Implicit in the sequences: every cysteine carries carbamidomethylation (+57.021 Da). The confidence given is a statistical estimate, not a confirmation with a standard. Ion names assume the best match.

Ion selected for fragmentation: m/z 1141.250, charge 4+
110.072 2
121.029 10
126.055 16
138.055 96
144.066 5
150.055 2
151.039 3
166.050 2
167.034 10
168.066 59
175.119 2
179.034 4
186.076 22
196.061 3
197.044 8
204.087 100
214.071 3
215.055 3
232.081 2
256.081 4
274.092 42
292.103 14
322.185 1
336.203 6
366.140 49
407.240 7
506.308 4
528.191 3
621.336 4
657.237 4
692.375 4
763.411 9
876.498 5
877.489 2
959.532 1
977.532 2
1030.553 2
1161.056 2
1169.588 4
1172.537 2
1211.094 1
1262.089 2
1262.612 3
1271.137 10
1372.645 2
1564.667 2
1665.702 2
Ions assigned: none
Best candidate: unidentified
Measured neutral mass: 4560.971 Da

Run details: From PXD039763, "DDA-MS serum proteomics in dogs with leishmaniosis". In terms of species, the sample is from Canis lupus familiaris. Pooled serum digested with trypsin, optionally ProteoMiner-enriched or SCX-fractionated (100, 200, 400 mM NH4HCO3); iRT peptides added; nanoLC 120 min gradient, Q Exactive Plus DDA Top10. The proteins were cleaved with trypsin.